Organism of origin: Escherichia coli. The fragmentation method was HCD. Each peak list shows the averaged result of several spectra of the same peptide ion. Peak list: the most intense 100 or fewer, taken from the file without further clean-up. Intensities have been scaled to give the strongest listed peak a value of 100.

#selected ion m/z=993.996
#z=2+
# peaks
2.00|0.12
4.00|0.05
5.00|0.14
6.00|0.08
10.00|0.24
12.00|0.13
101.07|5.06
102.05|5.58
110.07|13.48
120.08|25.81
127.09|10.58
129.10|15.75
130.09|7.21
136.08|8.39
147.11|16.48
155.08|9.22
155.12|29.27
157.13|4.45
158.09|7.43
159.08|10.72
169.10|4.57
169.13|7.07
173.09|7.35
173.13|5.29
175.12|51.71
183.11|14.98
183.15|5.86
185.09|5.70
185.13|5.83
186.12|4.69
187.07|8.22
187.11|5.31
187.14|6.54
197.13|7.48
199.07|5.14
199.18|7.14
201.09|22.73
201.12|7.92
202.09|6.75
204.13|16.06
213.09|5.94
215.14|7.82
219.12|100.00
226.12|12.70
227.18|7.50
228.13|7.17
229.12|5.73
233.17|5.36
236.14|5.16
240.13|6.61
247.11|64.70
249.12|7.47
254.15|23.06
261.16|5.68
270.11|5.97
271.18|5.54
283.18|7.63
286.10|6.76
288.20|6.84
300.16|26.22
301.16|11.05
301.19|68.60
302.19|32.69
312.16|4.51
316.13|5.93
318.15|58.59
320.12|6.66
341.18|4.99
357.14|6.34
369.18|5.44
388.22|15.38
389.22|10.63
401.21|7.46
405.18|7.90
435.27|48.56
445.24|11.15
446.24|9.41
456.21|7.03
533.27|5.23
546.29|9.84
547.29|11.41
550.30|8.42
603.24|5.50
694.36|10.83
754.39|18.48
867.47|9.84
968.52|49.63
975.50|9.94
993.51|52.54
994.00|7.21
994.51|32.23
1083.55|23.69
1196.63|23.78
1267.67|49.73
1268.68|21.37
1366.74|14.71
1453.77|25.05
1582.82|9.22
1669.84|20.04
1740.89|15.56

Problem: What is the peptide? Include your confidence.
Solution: M[Oxidation]VASESVALDTLGFDFLR (high, 99%)

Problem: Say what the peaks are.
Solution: imm. E 102.05, imm. F 120.08, int(AL-CO) 157.13, y1-NH3 158.09, int(AS) 159.08, int(SV-H2O) 169.10, y1 175.12, b2-CH4SO 183.11, int(AL) 185.13, int(SV) 187.11, int(TL-CO) 187.14, int(TL-H2O) 197.13, int(LD-CO) 201.12, int(TL) 215.14, a2 219.12, int(LD) 229.12, int(FL-CO) 233.17, b2 247.11, b3-CH4SO 254.15, int(FL) 261.16, y2-NH3 271.18, y2 288.20, int(ALD) 300.16, int(ALD)+i 301.16, b3 318.15, int(GFD) 320.12, b4-CH4SO 341.18, int(ALDT) 401.21, b4 405.18, y3 435.27, y4-NH3 533.27, y4 550.30, b6-H2O 603.24, y6 754.39, y7 867.47, y8 968.52, precursor^2 994.00, y9 1083.55, y10 1196.63, y11 1267.67, y11+i 1268.68, y12 1366.74, y13 1453.77, y14 1582.82, y15 1669.84, y16 1740.89

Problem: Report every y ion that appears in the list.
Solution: y1, y2, y3, y4, y6, y7, y8, y9, y10, y11, y12, y13, y14, y15 and y16.

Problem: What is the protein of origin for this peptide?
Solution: Amidophosphoribosyltransferase (purF, P0AG16), residues 206 to 223.

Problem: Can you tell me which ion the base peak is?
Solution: The ion a2 accounts for m/z 219.12: the first 2 residues (MV), charge 1+, minus CO.